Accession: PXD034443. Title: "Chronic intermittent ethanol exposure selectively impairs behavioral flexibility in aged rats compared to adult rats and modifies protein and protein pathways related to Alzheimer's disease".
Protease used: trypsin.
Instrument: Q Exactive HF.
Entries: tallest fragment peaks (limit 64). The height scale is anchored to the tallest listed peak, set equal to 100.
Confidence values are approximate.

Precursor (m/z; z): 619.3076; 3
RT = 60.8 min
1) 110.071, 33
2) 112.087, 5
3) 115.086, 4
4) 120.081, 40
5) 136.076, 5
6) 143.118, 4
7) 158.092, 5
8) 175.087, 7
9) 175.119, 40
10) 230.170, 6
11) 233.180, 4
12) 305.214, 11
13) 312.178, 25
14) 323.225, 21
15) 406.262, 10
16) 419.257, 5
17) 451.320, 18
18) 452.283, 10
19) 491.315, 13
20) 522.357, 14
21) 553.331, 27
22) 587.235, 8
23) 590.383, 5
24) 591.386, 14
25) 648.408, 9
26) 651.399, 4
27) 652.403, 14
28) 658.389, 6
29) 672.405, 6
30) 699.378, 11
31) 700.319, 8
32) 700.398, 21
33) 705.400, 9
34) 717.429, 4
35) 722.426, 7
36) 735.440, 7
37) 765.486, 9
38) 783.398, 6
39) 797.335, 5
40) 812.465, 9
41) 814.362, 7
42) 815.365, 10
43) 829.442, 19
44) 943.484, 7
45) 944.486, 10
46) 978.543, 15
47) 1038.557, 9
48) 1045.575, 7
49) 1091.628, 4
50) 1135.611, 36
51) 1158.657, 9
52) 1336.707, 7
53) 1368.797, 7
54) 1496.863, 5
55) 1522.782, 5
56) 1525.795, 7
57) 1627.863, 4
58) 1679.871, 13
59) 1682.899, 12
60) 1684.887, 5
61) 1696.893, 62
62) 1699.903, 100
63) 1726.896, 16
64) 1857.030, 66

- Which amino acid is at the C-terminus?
  Residue: arginine (R).

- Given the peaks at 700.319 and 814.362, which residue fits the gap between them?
  It works out to 114.043, which fits asparagine (N) (residue mass 114.043).

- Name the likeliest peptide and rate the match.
  [TMTpro]-TFFENVNLC[Carbamidomethyl]DHR 99%

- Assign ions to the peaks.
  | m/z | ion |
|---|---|
| 110.071 | imm(H) |
| 112.087 | imm(R-17) |
| 120.081 | imm(F) |
| 158.092 | y1-17 |
| 175.119 | y1 |
| 305.214 | intact tag |
| 312.178 | y2 |
| 406.262 | b1 |
| 553.331 | b2 |
| 587.235 | y4 |
| 672.405 | a3 |
| 700.319 | y5 |
| 700.398 | b3 |
| 797.335 | y6-17 |
| 814.362 | y6 |
| 829.442 | b4 |
| 943.484 | b5 |

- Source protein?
  ubiquitinyl hydrolase 1 (Usp24, A0A8I6A2B7), residues 811 to 822 (shared; other genes: 1).

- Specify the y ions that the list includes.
  y1, y2, y4, y5 and y6.